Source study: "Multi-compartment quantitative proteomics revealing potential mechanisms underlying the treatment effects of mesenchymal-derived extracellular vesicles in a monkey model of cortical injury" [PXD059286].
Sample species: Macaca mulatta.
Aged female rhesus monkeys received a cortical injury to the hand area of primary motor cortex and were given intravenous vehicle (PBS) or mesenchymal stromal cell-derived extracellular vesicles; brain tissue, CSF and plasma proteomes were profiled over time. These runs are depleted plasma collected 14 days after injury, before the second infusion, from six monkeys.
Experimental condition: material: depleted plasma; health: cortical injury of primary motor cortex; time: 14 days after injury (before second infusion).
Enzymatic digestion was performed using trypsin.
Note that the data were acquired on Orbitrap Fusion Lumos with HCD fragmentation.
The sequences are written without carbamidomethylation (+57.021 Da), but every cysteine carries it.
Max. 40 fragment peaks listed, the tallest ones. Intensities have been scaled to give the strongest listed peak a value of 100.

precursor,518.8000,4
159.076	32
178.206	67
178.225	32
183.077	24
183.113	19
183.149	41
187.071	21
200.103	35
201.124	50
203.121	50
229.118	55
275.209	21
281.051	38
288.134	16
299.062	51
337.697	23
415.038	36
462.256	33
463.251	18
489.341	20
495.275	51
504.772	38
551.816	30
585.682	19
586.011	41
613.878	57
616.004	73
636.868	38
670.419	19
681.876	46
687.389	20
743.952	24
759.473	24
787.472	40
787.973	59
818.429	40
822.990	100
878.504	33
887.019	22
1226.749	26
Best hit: LDAQASFLPKELAAQTIKK [0.99]
Formula: C94H158N24O28; Precursor error: +1.5 ppm; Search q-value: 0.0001; Measured neutral mass: 2071.171 Da; Order not shown by the fragments: L1-D2, P9-L12, A13-Q15, T16-I17
Peak identities: a2+ (201.124), b2+ (229.118), y2+ (275.209), y4+ (489.341), y11++ (613.878), y12++ (670.419), y13++ (743.952), y7+ (759.473), y14++ (787.472), y14++ isotope (787.973), y15++ (822.990), y16-NH3++ (878.504), y16++ (887.019), y11+ (1226.749)